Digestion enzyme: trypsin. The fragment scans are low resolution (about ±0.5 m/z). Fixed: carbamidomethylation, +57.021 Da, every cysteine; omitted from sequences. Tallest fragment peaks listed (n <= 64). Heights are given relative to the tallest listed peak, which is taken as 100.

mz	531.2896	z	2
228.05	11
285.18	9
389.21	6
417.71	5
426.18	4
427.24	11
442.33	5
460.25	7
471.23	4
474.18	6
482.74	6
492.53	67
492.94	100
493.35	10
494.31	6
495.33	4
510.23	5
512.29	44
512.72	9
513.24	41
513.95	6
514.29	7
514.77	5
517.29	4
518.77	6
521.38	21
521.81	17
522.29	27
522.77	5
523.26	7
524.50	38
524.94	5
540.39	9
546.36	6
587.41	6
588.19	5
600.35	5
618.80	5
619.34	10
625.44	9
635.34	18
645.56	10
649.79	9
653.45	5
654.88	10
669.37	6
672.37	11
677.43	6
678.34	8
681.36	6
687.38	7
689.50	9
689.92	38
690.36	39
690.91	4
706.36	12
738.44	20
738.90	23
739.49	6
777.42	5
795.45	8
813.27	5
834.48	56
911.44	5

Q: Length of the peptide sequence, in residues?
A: 10 amino acid residues.

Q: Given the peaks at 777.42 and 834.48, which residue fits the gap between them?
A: The interval measures 57.06 and matches glycine (G), residue mass 57.02.

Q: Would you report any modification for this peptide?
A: The answer is no.

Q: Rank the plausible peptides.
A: NLGAALEFAR (prob. 0.99)

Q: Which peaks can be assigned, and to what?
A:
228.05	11 b2
285.18	9 b3
389.21	6 y7(2+)
417.71	5 y8(2+)
426.18	4 ?
427.24	11 b5
442.33	5 ?
460.25	7 ?
471.23	4 ?
474.18	6 ?
482.74	6 ?
492.53	67 ?
492.94	100 ?
493.35	10 ?
494.31	6 ?
495.33	4 ?
510.23	5 ?
512.29	44 ?
512.72	9 ?
513.24	41 ?
513.95	6 ?
514.29	7 ?
514.77	5 ?
517.29	4 ?
518.77	6 ?
521.38	21 ?
521.81	17 ?
522.29	27 ?
522.77	5 ?
523.26	7 ?
524.50	38 ?
524.94	5 ?
540.39	9 b6
546.36	6 ?
587.41	6 ?
588.19	5 ?
600.35	5 ?
618.80	5 ?
619.34	10 ?
625.44	9 ?
635.34	18 y5
645.56	10 ?
649.79	9 ?
653.45	5 ?
654.88	10 ?
669.37	6 b7
672.37	11 ?
677.43	6 ?
678.34	8 ?
681.36	6 ?
687.38	7 ?
689.50	9 ?
689.92	38 ?
690.36	39 ?
690.91	4 ?
706.36	12 y6
738.44	20 ?
738.90	23 ?
739.49	6 ?
777.42	5 y7
795.45	8 ?
813.27	5 ?
834.48	56 y8
911.44	5 ?

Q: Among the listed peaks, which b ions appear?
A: b2, b3, b5, b6 and b7.

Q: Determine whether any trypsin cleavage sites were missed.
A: Missed sites: 0.